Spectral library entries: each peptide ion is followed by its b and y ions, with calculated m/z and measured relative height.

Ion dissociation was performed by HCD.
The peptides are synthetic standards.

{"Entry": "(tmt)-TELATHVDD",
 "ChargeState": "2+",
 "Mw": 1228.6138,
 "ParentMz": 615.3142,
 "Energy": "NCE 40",
 "peaks": {"249.072": [80, "y(2)"],"331.218": [70, "b(1)"],"441.748": [150, "b(6)^2"],"460.260": [310, "b(2)"],"485.199": [50, "y(4)"],"491.282": [10, "b(7)^2"],"548.795": [60, "b(8)^2"],"573.345": [400, "b(3)"],"586.247": [10, "y(5)"],"644.382": [800, "b(4)"],"745.429": [1000, "b(5)"],"882.488": [20, "b(6)"]}}

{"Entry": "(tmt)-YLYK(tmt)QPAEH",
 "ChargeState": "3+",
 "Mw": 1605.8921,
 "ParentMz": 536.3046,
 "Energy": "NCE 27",
 "peaks": {"156.077": [590, "y(1)"],"285.119": [100, "y(2)"],"393.234": [20, "b(1)"],"453.209": [110, "y(4)"],"506.318": [20, "b(2)"],"513.823": [130, "b(4)^2"],"577.852": [440, "b(5)^2"],"607.840": [20, "y(8)^2"],"626.379": [20, "b(6)^2"],"661.897": [310, "b(7)^2"],"726.419": [1000, "b(8)^2"]}}

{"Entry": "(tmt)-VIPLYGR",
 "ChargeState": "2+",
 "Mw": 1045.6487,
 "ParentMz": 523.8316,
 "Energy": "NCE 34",
 "peaks": {"175.119": [430, "y(1)"],"232.140": [70, "y(2)"],"329.239": [740, "b(1)"],"395.204": [40, "y(3)"],"442.323": [1000, "b(2)"],"539.375": [70, "b(3)"],"605.341": [800, "y(5)"],"652.460": [830, "b(4)"],"718.425": [600, "y(6)"],"815.523": [300, "b(5)"],"872.544": [170, "b(6)"]}}

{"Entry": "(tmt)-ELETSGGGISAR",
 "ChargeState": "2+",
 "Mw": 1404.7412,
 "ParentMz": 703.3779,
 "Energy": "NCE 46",
 "peaks": {"175.119": [940, "y(1)"],"246.156": [150, "y(2)"],"333.188": [100, "y(3)"],"359.213": [1000, "b(1)"],"446.272": [40, "y(4)"],"472.297": [410, "b(2)"],"503.294": [60, "y(5)"],"560.315": [50, "y(6)"],"601.339": [530, "b(3)"],"617.337": [110, "y(7)"],"702.387": [240, "b(4)"],"704.369": [150, "y(8)"],"789.419": [100, "b(5)"],"805.416": [230, "y(9)"],"846.441": [120, "b(6)"],"903.462": [260, "b(7)"],"934.459": [90, "y(10)"],"960.484": [400, "b(8)"],"1047.543": [160, "y(11)"],"1073.568": [20, "b(9)"]}}

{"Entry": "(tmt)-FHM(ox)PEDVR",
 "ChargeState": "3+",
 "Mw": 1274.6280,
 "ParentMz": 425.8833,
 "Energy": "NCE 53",
 "peaks": {"175.119": [653, "y(1)"],"257.652": [40, "b(2)^2"],"274.187": [1000, "y(2)"],"377.239": [827, "b(1)"],"389.214": [40, "y(3)"],"514.298": [133, "b(2)"],"518.257": [27, "y(4)"],"615.310": [40, "y(5)"]}}

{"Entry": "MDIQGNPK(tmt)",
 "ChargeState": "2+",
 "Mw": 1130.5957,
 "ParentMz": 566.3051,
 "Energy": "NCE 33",
 "peaks": {"247.075": [260, "b(2)"],"360.159": [100, "b(3)"],"376.276": [110, "y(1)"],"386.729": [30, "y(5)^2"],"443.271": [30, "y(6)^2"],"473.328": [1000, "y(2)"],"488.217": [30, "b(4)"],"545.239": [80, "b(5)"],"587.371": [90, "y(3)"],"644.393": [510, "y(4)"],"659.282": [20, "b(6)"],"772.451": [100, "y(5)"],"885.536": [20, "y(6)"]}}

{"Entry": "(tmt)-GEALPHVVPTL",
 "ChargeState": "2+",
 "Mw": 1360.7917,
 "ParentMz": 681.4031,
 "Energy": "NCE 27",
 "peaks": {"233.150": [30, "y(2)"],"330.202": [510, "y(3)"],"417.737": [480, "b(6)^2"],"429.271": [110, "y(4)"],"467.271": [800, "b(7)^2"],"516.806": [1000, "b(8)^2"],"565.332": [20, "b(9)^2"],"600.355": [120, "b(4)"],"615.856": [50, "b(10)^2"],"697.408": [10, "b(5)"],"762.451": [10, "y(7)"],"834.467": [50, "b(6)"],"933.536": [100, "b(7)"],"1032.604": [260, "b(8)"]}}

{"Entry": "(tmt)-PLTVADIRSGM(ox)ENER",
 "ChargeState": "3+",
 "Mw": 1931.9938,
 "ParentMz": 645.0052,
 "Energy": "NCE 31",
 "peaks": {"175.119": [80, "y(1)"],"418.204": [20, "y(3)"],"440.307": [20, "b(2)"],"541.355": [30, "b(3)"],"547.247": [10, "y(4)"],"548.340": [20, "b(8)^2"],"554.264": [1000, "y(9)^2"],"620.367": [10, "b(10)^2"],"640.423": [20, "b(4)"],"711.460": [20, "b(5)"],"758.406": [20, "b(12)^2"],"815.427": [10, "b(13)^2"],"826.487": [760, "b(6)"],"838.336": [30, "y(7)"],"879.948": [40, "b(14)^2"]}}

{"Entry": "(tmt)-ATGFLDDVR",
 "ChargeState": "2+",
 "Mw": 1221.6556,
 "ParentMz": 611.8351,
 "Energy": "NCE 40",
 "peaks": {"175.119": [220, "y(1)"],"274.187": [1000, "y(2)"],"301.207": [110, "b(1)"],"389.214": [100, "y(3)"],"402.255": [50, "b(2)"],"459.276": [70, "b(3)"],"606.345": [160, "b(4)"],"719.429": [40, "b(5)"],"821.415": [20, "y(7)"],"834.456": [90, "b(6)"],"922.463": [30, "y(8)"],"949.483": [190, "b(7)"]}}

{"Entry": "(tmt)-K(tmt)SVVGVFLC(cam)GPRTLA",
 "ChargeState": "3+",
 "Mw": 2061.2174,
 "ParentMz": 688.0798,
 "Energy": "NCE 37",
 "peaks": {"203.139": [30, "y(2)"],"294.218": [110, "b(1)^2"],"337.734": [430, "b(2)^2"],"387.268": [910, "b(3)^2"],"436.802": [460, "b(4)^2"],"460.288": [10, "y(4)"],"465.313": [1000, "b(5)^2"],"514.847": [750, "b(6)^2"],"557.341": [130, "y(5)"],"587.428": [80, "b(1)"],"588.381": [630, "b(7)^2"],"614.362": [290, "y(6)"],"644.923": [260, "b(8)^2"],"674.460": [70, "b(2)"],"724.939": [100, "b(9)^2"],"753.449": [100, "b(10)^2"],"773.529": [90, "b(3)"],"774.393": [420, "y(7)"],"801.976": [30, "b(11)^2"],"872.597": [70, "b(4)"],"887.477": [320, "y(8)"],"929.618": [140, "b(5)"],"1028.687": [90, "b(6)"],"1034.545": [340, "y(9)"],"1133.614": [80, "y(10)"],"1175.755": [40, "b(7)"],"1190.635": [310, "y(11)"],"1288.839": [10, "b(8)"],"1289.703": [160, "y(12)"],"1388.772": [40, "y(13)"],"1475.804": [60, "y(14)"]}}

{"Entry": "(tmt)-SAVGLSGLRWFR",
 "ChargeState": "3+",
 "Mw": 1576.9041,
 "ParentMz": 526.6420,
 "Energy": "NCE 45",
 "peaks": {"175.119": [550, "y(1)"],"317.202": [260, "b(1)"],"322.187": [120, "y(2)"],"332.688": [10, "y(4)^2"],"388.239": [810, "b(2)"],"417.740": [20, "y(6)^2"],"461.256": [20, "y(7)^2"],"487.308": [390, "b(3)"],"508.267": [240, "y(3)"],"517.798": [20, "y(8)^2"],"535.830": [90, "b(9)^2"],"544.329": [1000, "b(4)"],"546.309": [60, "y(9)^2"],"595.843": [50, "y(10)^2"],"628.869": [10, "b(10)^2"],"631.362": [40, "y(11)^2"],"657.413": [120, "b(5)"],"744.445": [70, "b(6)"],"801.467": [80, "b(7)"],"834.473": [20, "y(6)"],"914.551": [30, "b(8)"],"921.505": [30, "y(7)"],"1034.589": [50, "y(8)"],"1091.611": [50, "y(9)"]}}

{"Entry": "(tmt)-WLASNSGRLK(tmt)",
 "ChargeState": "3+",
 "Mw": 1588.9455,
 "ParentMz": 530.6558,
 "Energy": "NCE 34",
 "peaks": {"376.276": [50, "y(1)"],"416.250": [20, "b(1)"],"489.360": [50, "y(2)"],"529.334": [20, "b(2)"],"531.317": [1000, "y(8)^2"],"551.304": [30, "b(8)^2"],"587.859": [50, "y(9)^2"],"600.371": [20, "b(3)"],"687.403": [20, "b(4)"]}}

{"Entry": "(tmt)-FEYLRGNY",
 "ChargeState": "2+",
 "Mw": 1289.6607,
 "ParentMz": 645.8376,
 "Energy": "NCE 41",
 "peaks": {"182.081": [160, "y(1)"],"296.124": [20, "y(2)"],"353.146": [10, "y(3)"],"377.239": [250, "b(1)"],"469.768": [90, "b(5)^2"],"498.279": [50, "b(6)^2"],"506.281": [1000, "b(2)"],"509.247": [80, "y(4)"],"555.301": [40, "b(7)^2"],"622.331": [150, "y(5)"],"669.345": [850, "b(3)"],"782.429": [300, "b(4)"],"785.394": [200, "y(6)"],"914.437": [80, "y(7)"]}}